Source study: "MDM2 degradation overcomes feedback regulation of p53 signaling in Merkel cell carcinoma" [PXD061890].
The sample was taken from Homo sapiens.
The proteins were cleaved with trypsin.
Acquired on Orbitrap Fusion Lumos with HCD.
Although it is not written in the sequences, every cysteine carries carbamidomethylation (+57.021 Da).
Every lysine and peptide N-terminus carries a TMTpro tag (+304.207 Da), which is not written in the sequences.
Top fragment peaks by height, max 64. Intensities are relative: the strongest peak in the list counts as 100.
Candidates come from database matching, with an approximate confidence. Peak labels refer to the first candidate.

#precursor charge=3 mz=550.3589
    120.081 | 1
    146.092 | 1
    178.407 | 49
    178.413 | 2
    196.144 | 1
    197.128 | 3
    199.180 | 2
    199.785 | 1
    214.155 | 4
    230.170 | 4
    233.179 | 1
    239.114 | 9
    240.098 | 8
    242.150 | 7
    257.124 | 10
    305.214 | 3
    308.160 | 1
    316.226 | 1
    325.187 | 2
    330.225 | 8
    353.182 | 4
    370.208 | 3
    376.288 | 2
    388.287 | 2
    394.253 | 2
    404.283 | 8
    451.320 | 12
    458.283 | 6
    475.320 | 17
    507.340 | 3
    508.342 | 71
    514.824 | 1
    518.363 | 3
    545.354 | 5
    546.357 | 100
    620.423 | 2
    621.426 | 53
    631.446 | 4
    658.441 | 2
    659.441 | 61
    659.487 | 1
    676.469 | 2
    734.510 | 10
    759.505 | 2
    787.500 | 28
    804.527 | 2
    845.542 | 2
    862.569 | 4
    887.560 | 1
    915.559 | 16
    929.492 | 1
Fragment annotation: IQ-CO internal at 214.155, IQ internal at 242.150, QQ internal at 257.124, intact tag at 305.214, IQQ internal at 370.208, a1 at 376.288, b1 at 404.283, y1 at 451.320, b2 at 475.320, y2 at 508.342, a3 at 518.363, b3 at 546.357, y3 at 621.426, a4 at 631.446, b4 at 659.441, y4 at 734.510, a5 at 759.505, b5 at 787.500, y5-NH3 at 845.542, y5 at 862.569, a6 at 887.560, b6 at 915.559
What it could be:
  VAAIQQILGK (confidence 99%)
Chemical formula: C63[13C]14H135N15[15N]4O19; Theoretical neutral mass: 1648.0533 Da; Error: +1.0 ppm; Explained intensity: 77%; Backbone bonds with an ion: 9 of 9; Organism: Homo sapiens